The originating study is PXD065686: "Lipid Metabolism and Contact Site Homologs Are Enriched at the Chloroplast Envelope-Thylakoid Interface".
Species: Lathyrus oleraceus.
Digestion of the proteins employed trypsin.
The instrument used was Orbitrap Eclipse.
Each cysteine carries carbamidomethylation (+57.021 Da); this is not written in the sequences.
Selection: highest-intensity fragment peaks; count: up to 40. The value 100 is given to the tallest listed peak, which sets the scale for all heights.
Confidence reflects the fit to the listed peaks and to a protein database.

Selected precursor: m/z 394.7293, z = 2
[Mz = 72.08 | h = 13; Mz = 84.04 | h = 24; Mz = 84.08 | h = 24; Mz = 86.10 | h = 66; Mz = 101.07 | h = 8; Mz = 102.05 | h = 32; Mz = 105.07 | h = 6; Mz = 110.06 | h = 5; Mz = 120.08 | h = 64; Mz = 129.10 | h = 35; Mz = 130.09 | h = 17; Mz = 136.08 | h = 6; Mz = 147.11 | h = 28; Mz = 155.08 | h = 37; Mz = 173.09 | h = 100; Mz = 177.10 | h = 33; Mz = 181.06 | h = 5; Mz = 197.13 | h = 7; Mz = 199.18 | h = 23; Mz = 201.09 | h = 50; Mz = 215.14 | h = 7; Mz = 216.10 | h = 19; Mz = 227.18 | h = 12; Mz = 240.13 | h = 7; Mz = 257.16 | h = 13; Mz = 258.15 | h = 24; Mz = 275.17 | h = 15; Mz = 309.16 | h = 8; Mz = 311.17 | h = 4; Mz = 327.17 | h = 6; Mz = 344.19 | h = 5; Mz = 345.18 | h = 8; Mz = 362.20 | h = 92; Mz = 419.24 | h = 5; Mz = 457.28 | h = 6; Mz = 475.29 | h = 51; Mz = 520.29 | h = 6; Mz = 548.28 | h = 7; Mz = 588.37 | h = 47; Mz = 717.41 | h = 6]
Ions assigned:
* 173.09 = a2
* 362.20 = y3
* 86.10 = L/I immonium
* 475.29 = y4
* 201.09 = b2
* 588.37 = y5
* 129.10 = y1-H2O
* 102.05 = E immonium
* 147.11 = y1
* 84.04 = E-H2O immonium
* 84.08 = K-NH3 immonium
* 258.15 = y2-NH3
* 199.18 = int II-CO
* 216.10 = int SQ
* 130.09 = y1-NH3
* 275.17 = y2
* 257.16 = y2-H2O
* 227.18 = int II
* 101.07 = Q immonium
* 345.18 = y3-NH3
* 457.28 = y4-H2O
* 717.41 = y6
* 344.19 = y3-H2O
Top candidate: AEIISQK
Estimated probability: 99%
Modified residues: none | Error: +0.1 ppm | Explained intensity: 76% | Precursor neutral mass: 787.444 Da